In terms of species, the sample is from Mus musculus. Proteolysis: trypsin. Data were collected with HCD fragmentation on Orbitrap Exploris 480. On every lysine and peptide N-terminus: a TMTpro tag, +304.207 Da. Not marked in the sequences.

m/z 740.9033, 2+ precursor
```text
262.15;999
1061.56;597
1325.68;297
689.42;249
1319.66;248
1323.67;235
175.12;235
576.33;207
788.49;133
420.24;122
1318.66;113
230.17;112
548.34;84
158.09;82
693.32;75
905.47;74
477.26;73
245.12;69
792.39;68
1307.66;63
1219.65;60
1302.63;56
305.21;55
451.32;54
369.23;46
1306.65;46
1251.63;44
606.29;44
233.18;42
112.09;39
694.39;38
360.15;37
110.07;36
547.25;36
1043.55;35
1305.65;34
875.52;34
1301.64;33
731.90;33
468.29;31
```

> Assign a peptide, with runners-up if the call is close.
- DGVLVSTQDSR [99%]

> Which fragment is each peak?
112.09 → imm(R-17)
158.09 → y1-17
175.12 → y1
245.12 → y2-17
262.15 → y2
305.21 → whole tag
360.15 → y3-17
420.24 → b1
477.26 → b2
548.34 → a3
576.33 → b3
606.29 → y5
689.42 → b4
693.32 → y6
731.90 → prec-18^2
788.49 → b5
792.39 → y7
875.52 → b6
905.47 → y8
1043.55 → y10-18
1061.56 → y10
1219.65 → b9